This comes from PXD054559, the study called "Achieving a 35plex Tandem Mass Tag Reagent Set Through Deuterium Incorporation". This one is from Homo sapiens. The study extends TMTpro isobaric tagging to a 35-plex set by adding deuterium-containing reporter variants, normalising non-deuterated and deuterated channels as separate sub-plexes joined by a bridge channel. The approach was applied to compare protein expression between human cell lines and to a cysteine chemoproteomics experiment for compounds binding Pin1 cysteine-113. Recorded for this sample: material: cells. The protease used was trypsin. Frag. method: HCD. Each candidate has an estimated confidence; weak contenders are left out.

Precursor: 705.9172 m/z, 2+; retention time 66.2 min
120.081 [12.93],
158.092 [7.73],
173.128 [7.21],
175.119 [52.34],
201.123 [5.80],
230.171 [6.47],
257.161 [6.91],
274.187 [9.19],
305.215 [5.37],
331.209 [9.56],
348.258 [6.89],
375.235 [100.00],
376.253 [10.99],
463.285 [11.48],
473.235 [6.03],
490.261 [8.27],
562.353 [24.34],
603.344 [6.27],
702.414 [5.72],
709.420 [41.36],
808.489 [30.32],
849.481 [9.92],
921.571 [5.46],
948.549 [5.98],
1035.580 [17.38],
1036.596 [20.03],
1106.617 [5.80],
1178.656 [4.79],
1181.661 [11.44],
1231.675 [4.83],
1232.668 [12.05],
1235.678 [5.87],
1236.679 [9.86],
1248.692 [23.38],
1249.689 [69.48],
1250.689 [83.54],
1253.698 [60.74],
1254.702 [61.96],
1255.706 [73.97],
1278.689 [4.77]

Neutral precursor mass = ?
First m/z − 1.00728, then × 2: 1409.820 Da.

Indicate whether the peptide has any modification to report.
Yes, specifically a TMTpro tag on the N-terminus.

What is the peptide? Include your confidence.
{"(tmtpro)-ASVFVLDTVR": 0.99}

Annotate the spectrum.
* 175.119 = y1
* 274.187 = y2
* 375.235 = y3
* 490.261 = y4
* 603.344 = y5
* 702.414 = y6
* 849.481 = y7
* 948.549 = y8
* 1035.580 = y9
* 376.253 = b1
* 463.285 = b2
* 562.353 = b3
* 709.420 = b4
* 808.489 = b5
* 921.571 = b6
* 1036.596 = b7
* 158.092 = y1-17
* 257.161 = y2-17
* 473.235 = y4-17
* 348.258 = a1
* 173.128 = internal-TV-28
* 201.123 = internal-TV
* 120.081 = immonium F
* 305.215 = tag ion

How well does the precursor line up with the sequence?
Error -0.3 ppm vs. calculated m/z 705.9174.